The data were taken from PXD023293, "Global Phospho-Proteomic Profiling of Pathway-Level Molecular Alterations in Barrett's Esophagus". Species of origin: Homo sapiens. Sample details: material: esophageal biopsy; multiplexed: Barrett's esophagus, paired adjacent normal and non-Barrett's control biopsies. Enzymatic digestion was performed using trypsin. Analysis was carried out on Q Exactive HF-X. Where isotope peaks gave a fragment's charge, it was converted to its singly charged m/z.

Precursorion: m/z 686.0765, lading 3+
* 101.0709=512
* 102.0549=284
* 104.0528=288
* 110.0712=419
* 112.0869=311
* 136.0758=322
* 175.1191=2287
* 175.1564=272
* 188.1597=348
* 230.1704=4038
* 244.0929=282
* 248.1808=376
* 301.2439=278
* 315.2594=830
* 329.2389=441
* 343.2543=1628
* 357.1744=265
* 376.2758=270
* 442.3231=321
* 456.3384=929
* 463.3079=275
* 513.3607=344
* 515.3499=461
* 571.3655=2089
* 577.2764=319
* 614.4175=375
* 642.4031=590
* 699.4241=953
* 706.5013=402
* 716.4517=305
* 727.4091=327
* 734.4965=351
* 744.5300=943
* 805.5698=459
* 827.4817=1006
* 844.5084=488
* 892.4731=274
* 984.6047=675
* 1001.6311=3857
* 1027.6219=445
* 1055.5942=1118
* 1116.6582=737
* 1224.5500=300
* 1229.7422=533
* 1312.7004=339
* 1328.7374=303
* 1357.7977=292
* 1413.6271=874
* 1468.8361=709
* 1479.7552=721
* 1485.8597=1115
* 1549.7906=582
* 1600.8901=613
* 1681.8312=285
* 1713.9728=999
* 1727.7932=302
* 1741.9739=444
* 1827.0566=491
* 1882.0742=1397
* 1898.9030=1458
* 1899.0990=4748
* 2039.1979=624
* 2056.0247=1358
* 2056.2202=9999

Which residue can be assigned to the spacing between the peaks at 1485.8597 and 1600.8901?
The gap amounts to 115.0304; the matching residue is aspartate (D) at residue mass 115.0269.

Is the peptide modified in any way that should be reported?
Yes, the peptide carries a TMT 6/10/11-plex tag on the N-terminus and a TMT 6/10/11-plex tag on K12.

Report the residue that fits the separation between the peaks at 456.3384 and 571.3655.
Delta = 115.0271; match: aspartate (D) (residue mass 115.0269).

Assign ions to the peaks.
175.1191 y1, 744.5300 y4, 1001.6311 y6, 1116.6582 y7, 1229.7422 y8, 1357.7977 y9, 1485.8597 y10, 1600.8901 y11, 1713.9728 y12, 343.2543 b1, 456.3384 b2, 571.3655 b3, 699.4241 b4, 827.4817 b5, 1055.5942 b7, 1312.7004 b9, 515.3499 y2-NH3, 614.4175 y3-NH3, 984.6047 y6-NH3, 1468.8361 y10-NH3, 315.2594 a1, 2056.2202 precursor, 357.1744 int LDQ, 101.0709 imm Q, 102.0549 imm E, 112.0869 imm R-NH3, 230.1704 intact tag

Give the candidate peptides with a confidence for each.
{"[+229.1629]-LLDQQLDQELVK[+229.1629]R": "near certain, 99%"}

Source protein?
Involucrin (IVL, P07476), residues 129 to 141.

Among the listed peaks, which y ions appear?
y1, y4, y6, y7, y8, y9, y10, y11 and y12.

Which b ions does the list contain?
b1, b2, b3, b4, b5, b7 and b9.

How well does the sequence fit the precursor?
The calculated m/z is 686.0771, so the error is -0.8 ppm.